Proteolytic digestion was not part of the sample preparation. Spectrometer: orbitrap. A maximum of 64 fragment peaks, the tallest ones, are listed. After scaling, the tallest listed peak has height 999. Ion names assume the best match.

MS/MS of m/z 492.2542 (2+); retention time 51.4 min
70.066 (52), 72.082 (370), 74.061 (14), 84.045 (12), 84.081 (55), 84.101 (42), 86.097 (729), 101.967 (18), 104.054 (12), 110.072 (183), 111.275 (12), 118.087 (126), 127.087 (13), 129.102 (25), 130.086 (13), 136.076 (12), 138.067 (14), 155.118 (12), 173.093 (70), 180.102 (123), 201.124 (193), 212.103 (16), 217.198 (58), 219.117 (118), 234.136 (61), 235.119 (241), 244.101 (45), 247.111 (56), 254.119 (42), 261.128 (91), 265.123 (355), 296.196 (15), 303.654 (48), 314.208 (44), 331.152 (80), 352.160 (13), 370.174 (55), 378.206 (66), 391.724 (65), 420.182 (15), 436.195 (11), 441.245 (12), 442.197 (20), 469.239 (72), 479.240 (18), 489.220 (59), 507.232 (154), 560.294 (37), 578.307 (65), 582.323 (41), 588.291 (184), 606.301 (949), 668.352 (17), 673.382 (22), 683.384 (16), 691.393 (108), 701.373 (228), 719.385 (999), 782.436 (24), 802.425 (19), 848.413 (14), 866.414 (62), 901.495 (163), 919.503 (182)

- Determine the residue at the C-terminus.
  The residue is valine (V).

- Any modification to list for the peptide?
  Yes, it is modified: oxidation on M8.

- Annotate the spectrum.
  y1 +V: 118.087
y2 +M[Oxidation]: 265.123
y3 +L: 378.206
b2 +HP: 235.119
b4 +NS: 436.195
b5 +A: 507.232
b5++: 254.119
b6 +V: 606.301
b6++: 303.654
b7 +L: 719.385
b8 +M[Oxidation]: 866.414
y2-CH4SO: 201.124
y2-H2O: 247.111
y3-CH4SO: 314.208
y8-CH4SO: 782.436
b3-H2O: 331.152
b5-H2O: 489.220
b6-H2O: 588.291
b7-H2O: 701.373
b8-CH4SO: 802.425
b8-H2O: 848.413
a5: 479.240
a6: 578.307
a7: 691.393
PN internal: 212.103
LM[Oxidation] internal: 261.128
PNSA internal: 370.174
PNSAV internal: 469.239
PNSAVL internal: 582.323
immonium P: 70.066
immonium V: 72.082
immonium L/I: 86.097
immonium M: 104.054
immonium H: 110.072

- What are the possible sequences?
  HPNSAVLM[Oxidation]V
Probability correct: 0.99